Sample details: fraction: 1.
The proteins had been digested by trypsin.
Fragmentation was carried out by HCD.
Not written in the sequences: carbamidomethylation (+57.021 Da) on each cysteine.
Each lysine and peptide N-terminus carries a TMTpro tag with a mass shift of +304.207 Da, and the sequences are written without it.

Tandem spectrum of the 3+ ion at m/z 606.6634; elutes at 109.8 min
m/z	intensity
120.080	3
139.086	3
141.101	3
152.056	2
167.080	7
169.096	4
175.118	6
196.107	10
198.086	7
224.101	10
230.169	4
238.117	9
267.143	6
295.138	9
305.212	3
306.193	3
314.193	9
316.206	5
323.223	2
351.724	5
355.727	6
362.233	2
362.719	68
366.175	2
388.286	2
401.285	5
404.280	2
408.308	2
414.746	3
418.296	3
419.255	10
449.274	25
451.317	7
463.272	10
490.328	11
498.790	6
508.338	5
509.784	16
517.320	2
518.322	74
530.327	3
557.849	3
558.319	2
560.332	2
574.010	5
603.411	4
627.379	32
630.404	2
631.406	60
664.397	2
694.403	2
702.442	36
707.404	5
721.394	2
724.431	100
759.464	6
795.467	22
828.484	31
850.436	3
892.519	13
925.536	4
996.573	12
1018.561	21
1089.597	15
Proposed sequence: GGVIAGS[Phospho]PAPPELIR (0.99)
Modifications: phosphorylation on S7
Precursor mass error: -4.9 ppm
Intensity explained: 76%
Backbone bonds with an ion: 13 of 14
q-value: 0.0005
Measured neutral mass: 1816.968 Da
Order not fixed by the main ion series: none
Peaks accounted for: 141.101 internal PA-CO | 169.096 internal PA | 175.118 y1 | 305.212 cleaved tag | 314.193 y5++ | 362.233 b1 | 362.719 y6++ | 401.285 y3 | 419.255 b2 | 490.328 a3 | 509.784 y10-H3PO4++ | 518.322 b3 | 530.327 y4 | 574.010 precursor-H3PO4+++ | 603.411 a4 | 627.379 y5 | 631.406 b4 | 702.442 b5 | 707.404 y6-NH3 | 724.431 y6 | 759.464 b6 | 795.467 y7 | 828.484 b7-H3PO4 | 892.519 y8 | 925.536 b8-H3PO4 | 996.573 b9-H3PO4 | 1018.561 y10-H3PO4 | 1089.597 y11-H3PO4